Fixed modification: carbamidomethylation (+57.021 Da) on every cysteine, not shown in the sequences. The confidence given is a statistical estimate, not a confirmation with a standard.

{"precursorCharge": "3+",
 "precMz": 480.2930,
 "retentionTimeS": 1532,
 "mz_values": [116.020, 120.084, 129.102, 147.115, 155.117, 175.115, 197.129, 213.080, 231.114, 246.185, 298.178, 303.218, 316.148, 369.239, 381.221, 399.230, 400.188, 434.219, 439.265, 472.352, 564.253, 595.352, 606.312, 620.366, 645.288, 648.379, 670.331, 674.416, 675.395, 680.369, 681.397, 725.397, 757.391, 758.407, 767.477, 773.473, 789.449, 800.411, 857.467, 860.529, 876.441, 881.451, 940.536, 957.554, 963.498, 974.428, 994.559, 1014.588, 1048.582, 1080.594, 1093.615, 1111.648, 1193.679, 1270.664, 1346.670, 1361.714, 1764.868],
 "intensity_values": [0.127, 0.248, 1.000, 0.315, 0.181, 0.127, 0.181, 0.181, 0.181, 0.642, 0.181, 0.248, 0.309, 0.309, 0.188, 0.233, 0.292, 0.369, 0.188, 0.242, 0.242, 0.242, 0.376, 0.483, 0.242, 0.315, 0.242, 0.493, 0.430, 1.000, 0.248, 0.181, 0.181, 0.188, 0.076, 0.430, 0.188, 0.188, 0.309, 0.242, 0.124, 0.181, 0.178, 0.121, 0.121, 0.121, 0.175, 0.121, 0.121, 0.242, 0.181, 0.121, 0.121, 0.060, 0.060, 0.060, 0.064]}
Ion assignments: 129.102 = y1-H2O, 246.185 = y2, 674.416 = y6, 620.366 = y12 2+, 773.473 = y7, 147.115 = y1, 648.379 = b7-H2O, 472.352 = y4, 1080.594 = b11, 1093.615 = y11-H2O, 940.536 = y9-NH3, 957.554 = y9, 1014.588 = y10, 1111.648 = y11, 1193.679 = b12
Candidates: {"AKKPGPSVSDLIVK": "confident"}
PTMs: none | Formula: C65H115N17O19 | Theoretical neutral mass: 1437.8555 Da | Precursor mass error: +1.1 ppm | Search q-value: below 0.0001 | Neutral mass: 1437.857 Da | Residues whose order the peaks leave open: A1-K2, P6-S7, S9-D10

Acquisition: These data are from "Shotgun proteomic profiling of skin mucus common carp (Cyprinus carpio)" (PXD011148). Species of origin: Cyprinus carpio. Conditions of this sample: material: skin mucus; treatment: Ichthyophthirius multifiliis exposure by cohabitation; time: 1 day post-exposure; group: exposed 1 day. The proteins had been digested by trypsin. The instrument used was TripleTOF 5600.